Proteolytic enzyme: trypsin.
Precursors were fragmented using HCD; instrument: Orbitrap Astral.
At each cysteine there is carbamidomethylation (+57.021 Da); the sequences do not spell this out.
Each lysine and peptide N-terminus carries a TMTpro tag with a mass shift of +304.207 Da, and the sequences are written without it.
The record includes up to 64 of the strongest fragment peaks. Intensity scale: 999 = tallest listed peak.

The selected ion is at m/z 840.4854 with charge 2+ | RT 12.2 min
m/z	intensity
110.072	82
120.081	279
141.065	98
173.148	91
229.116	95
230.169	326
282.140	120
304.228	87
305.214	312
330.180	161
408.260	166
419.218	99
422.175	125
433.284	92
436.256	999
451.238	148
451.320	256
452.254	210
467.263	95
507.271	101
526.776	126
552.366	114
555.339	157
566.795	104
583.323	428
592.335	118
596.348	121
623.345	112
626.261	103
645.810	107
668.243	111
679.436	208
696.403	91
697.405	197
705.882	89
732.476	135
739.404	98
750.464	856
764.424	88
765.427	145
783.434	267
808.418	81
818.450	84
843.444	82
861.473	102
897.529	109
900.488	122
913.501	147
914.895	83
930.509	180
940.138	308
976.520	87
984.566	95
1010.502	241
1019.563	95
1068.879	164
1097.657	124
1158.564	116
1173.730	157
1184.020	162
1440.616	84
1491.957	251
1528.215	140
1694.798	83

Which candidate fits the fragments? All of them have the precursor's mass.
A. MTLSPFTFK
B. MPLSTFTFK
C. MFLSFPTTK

Option C.

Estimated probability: 0.99
Peak assignments: y1 = 451.320; y2 = 552.366; y4 = 750.464; y5 = 897.529; y6 = 984.566; y7 = 1097.657; b1 = 436.256; b2 = 583.323; b3 = 696.403; b4 = 783.434; b5 = 930.509; b4-H2O = 765.427; a1 = 408.260; a2 = 555.339; F immonium = 120.081; whole tag = 305.214